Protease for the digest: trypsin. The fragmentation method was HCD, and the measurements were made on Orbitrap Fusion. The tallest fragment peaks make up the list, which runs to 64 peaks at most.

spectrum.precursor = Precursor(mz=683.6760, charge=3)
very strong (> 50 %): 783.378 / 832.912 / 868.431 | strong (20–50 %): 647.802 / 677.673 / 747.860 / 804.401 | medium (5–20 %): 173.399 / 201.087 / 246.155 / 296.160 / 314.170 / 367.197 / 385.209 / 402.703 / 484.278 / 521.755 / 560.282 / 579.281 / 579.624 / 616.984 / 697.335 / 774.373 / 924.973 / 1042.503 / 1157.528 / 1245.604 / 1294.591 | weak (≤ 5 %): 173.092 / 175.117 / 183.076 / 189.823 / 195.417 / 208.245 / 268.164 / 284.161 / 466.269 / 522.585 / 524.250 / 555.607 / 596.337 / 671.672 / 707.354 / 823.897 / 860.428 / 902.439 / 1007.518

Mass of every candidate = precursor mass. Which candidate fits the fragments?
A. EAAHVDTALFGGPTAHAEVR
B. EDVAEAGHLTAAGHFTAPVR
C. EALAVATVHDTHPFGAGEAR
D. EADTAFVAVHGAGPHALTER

C, that is, EALAVATVHDTHPFGAGEAR.

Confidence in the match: very strong, 99%
Ions assigned: 173.092 a2; 175.117 y1; 183.076 b2-H2O; 201.087 b2; 246.155 y2; 296.160 b3-H2O; 314.170 b3; 367.197 b4-H2O; 385.209 b4; 402.703 y8^2; 466.269 b5-H2O; 484.278 b5; 521.755 y10^2; 560.282 y6; 616.984 y18^3; 647.802 y12^2; 677.673 prec-H2O^3; 697.335 y13^2; 707.354 y7; 747.860 y14^2; 774.373 y15-H2O^2; 783.378 y15^2; 804.401 y8; 823.897 y16-H2O^2; 832.912 y16^2; 868.431 y17^2; 902.439 b18^2; 924.973 y18^2; 1007.518 b10; 1042.503 y10; 1157.528 y11; 1294.591 y12